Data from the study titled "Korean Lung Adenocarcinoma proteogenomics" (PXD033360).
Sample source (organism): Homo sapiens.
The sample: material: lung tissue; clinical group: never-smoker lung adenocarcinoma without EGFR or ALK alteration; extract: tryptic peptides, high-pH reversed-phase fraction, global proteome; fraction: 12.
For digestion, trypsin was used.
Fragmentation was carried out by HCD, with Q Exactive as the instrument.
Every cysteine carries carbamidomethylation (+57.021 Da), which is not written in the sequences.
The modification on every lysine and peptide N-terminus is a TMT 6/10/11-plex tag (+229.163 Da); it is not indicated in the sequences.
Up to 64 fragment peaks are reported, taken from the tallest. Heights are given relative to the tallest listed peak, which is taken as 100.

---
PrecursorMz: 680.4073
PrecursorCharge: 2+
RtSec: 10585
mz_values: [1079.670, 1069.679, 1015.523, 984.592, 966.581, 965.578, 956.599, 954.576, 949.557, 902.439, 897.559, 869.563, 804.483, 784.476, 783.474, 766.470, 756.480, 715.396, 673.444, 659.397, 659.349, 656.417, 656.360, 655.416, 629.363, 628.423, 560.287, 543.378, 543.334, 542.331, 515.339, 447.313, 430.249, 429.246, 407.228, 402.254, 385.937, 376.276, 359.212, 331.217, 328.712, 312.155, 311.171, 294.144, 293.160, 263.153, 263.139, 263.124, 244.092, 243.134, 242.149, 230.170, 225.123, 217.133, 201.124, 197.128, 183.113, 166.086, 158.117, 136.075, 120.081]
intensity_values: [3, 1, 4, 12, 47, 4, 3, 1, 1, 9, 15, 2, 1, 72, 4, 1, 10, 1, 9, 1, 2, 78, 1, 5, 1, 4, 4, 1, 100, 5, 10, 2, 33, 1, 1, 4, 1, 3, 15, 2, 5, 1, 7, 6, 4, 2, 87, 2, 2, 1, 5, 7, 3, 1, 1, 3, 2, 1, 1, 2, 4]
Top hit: EALLQISIPF
Confidence in the match: 0.99
PTMs: only the fixed ones | Calculated mass: 1358.8012 Da | Precursor mass error: -0.9 ppm | Intensity explained: 83% | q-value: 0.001 | Taxon: Homo sapiens | Measured neutral mass: 1358.800 Da | Specificity: one end was not made by the enzyme | Order not shown by the fragments: none
Assignments:
543.334  b3
263.139  y2
656.417  b4
784.476  b5
966.581  b7-H2O
430.249  b2
897.559  b6
359.212  b1
984.592  b7
756.480  a5
515.339  a3
230.170  tag ion
242.149  int. LQ
402.254  a2
120.081  immonium F
628.423  a4
1079.670  b8-H2O
956.599  a7
869.563  a6
183.113  int. IS-H2O
331.217  a1
166.086  y1
766.470  b5-H2O
201.124  int. IS